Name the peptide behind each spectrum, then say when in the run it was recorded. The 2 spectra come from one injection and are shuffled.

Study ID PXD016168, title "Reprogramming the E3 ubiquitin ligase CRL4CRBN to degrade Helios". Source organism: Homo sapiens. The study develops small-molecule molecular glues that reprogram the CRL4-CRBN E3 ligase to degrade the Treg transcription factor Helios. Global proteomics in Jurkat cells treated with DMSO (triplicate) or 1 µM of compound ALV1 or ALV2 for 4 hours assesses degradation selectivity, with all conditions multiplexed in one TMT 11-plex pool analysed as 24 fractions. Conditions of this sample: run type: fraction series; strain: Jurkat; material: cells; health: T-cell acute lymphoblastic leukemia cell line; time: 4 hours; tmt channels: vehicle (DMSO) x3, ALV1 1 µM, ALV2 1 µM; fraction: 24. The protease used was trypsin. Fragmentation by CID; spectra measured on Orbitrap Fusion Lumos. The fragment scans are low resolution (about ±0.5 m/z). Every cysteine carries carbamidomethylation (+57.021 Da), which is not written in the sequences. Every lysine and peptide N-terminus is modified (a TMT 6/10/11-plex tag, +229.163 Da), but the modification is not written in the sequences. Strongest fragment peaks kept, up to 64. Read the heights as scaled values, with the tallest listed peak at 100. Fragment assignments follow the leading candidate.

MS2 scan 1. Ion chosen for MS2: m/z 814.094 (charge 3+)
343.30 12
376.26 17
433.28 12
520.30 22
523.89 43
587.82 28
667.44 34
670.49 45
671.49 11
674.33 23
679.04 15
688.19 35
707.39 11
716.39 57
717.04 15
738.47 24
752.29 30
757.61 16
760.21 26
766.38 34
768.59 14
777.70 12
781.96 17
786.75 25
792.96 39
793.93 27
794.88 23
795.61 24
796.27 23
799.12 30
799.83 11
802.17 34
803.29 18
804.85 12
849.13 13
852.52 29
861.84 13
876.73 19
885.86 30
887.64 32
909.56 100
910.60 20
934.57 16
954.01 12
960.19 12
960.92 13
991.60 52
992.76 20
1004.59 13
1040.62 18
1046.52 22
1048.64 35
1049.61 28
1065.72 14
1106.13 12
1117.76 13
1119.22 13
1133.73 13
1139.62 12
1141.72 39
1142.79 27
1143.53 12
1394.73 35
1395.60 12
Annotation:
- y8, 909.56
- y13-18^2, 716.39
- b7, 991.60
- b4, 670.49
- y9^2, 523.89
- b11, 1394.73
- b8, 1048.64
- y4, 667.44
- b12^2, 766.38
- b16^2, 887.64
- y16^2, 885.86
- y7, 852.52
- y11^2, 587.82
- y5, 738.47
- y9, 1046.52
- y3, 520.30
- y8+i, 910.60
- b7+i, 992.76
- y1, 376.26
- b12-18^2, 757.61
- b6, 934.57
- b17^2, 960.92
- y10, 1117.76
- b18^2, 1004.59
- b1, 343.30
- b11+i, 1395.60
- y2, 433.28
- b4+i, 671.49
Peptide call: IIVDTYGGW[Dioxidation]GAHGGGAFSGK
Estimated confidence: 90%
Retention time: 145.5 min

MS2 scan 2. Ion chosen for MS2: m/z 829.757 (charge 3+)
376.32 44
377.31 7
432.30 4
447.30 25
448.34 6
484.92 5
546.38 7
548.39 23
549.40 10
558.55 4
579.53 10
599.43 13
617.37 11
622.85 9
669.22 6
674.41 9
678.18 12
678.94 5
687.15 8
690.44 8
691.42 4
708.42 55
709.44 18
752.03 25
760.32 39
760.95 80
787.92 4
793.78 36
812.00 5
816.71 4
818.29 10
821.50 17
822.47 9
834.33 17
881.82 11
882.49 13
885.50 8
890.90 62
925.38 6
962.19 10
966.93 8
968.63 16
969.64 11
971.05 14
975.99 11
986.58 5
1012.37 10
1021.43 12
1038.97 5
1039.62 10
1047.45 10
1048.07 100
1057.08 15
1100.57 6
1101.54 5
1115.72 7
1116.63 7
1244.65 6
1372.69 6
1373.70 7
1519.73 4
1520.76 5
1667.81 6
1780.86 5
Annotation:
- b15^2, 890.90
- y4, 708.42
- y1, 376.32
- b13^2, 760.32
- y2, 447.30
- y3, 548.39
- y4+i, 709.44
- b14^2, 834.33
- y5, 821.50
- y6, 968.63
- b4-18, 599.43
- b17^2, 1021.43
- b4, 617.37
- y6+i, 969.64
- b18-18^2, 1047.45
- b10^2, 579.53
- y3+i, 549.40
- b5, 674.41
- y5+i, 822.47
- b11^2, 622.85
- b7, 885.50
- y4-18, 690.44
- b12^2, 687.15
- b3, 546.38
- y7, 1115.72
- y1+i, 377.31
- b9, 1100.57
- y2+i, 448.34
- b12, 1372.69
- b11, 1244.65
- b8, 986.58
- y6^2, 484.92
- b9+i, 1101.54
- b13, 1519.73
- y7^2, 558.55
- b2, 432.30
Peptide call: MANAGPNTNGSQFFICTAK
Estimated confidence: 99%
Retention time: 134.4 min